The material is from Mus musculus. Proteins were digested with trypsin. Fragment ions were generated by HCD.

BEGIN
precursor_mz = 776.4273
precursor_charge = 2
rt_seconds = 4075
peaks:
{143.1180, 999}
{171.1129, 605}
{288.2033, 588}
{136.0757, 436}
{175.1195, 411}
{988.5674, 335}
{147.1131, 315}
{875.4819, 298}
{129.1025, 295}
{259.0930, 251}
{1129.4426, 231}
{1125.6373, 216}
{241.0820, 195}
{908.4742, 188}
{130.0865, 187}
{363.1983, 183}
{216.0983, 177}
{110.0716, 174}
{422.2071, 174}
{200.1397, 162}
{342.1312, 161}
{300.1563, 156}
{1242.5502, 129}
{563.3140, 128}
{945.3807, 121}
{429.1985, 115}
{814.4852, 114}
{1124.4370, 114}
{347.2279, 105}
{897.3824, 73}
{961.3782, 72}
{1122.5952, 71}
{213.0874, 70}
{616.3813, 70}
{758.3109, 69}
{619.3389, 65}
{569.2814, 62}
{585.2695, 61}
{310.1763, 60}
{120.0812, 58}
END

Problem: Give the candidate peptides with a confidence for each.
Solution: GLQQHLC(cam)VVQLTR
Match confidence: confident, 99%

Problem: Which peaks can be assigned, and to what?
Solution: {"a2": 143.1180, "b2": 171.1129, "y1": 175.1195, "y8": 988.5674, "y7": 875.4819, "y9": 1125.6373, "imm H": 110.0716, "y9(2+)": 563.3140, "y5": 616.3813}